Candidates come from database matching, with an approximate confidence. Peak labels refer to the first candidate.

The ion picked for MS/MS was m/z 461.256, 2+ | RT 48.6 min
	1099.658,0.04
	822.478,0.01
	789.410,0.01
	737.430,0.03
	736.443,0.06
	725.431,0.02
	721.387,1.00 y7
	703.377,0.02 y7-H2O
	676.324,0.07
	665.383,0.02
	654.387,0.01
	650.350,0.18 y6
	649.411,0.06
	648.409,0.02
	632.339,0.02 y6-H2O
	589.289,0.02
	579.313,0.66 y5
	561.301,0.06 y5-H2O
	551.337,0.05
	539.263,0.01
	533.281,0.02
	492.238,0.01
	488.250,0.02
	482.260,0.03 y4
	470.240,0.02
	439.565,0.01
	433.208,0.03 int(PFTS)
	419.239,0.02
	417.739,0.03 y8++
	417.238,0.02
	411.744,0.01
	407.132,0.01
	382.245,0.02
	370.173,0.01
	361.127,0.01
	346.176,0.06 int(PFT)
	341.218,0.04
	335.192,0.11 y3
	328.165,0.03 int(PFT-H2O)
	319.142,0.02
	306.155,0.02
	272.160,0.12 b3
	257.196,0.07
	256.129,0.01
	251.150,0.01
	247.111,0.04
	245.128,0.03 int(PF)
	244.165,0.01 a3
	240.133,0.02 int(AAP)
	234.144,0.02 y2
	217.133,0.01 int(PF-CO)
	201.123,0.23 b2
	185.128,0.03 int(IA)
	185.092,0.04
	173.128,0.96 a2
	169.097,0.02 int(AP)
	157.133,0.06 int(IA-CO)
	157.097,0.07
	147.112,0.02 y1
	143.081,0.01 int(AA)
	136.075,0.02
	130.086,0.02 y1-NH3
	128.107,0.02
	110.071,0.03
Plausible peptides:
1. SIAAPFTSK, probability 99%
Formula: C42H68N10O13 | Cleavages seen: 8 of 8 | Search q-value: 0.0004 | From protein: Endoplasmic reticulum transmembrane helix translocase (ATP13A1, Q9HD20) | Order taken from the database: none

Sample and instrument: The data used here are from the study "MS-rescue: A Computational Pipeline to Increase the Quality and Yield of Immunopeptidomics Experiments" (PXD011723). organism=Homo sapiens. No protease step here; the peptides were measured undigested. Mass spectrometer used: Orbitrap Fusion Lumos.